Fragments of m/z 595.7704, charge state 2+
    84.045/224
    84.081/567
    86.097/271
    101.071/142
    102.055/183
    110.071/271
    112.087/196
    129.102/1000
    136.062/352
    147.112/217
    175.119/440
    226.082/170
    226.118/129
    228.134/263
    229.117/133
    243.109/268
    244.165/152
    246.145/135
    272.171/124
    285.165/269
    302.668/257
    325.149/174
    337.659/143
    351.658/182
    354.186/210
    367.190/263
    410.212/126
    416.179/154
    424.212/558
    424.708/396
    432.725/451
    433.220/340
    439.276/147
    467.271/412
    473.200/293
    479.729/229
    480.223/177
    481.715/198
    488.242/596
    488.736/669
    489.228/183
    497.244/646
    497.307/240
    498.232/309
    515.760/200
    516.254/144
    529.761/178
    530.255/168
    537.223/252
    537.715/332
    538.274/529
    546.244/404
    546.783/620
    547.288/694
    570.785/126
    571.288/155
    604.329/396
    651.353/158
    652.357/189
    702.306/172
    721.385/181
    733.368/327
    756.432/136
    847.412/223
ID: RQS(+79.97)LHENQV
Estimated probability: 99%
Modifications: phosphorylation on S3; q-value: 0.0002; Observed mass: 1189.526 Da; Residues whose order the peaks leave open: R1-Q2, S3-H5
What each peak is: 84.045: Imm-E-H2O | 86.097: Imm-L/I | 101.071: Imm-Q | 102.055: Imm-E | 110.071: Imm-H | 112.087: Imm-R-NH3 | 228.134: y2-H2O+ | 229.117: y2-NH3+ | 246.145: y2+ | 285.165: b2+ | 302.668: b5-H3PO4++ | 351.658: b5++ | 354.186: b3-H3PO4+ | 367.190: b6-H3PO4++ | 416.179: b6++ | 424.212: b7-H3PO4++ | 467.271: b4-H3PO4+ | 473.200: b7++ | 488.242: b8-H3PO4++ | 489.228: y4+ | 537.223: b8++ | 546.783: prec-H3PO4++ | 547.288: prec-H3PO4++ isotope | 604.329: b5-H3PO4+ | 702.306: b5+ | 733.368: b6-H3PO4+ | 847.412: b7-H3PO4+

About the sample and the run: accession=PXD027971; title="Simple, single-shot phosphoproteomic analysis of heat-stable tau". The study covers Macaca mulatta and Rattus norvegicus. Recorded for this sample: material: dorsolateral prefrontal cortex; time: 25.3 years of age; age group: aged; extract: heat-stable fraction, TiO2 phosphopeptide enrichment. Proteins were proteolysed with trypsin. The instrument was Q Exactive.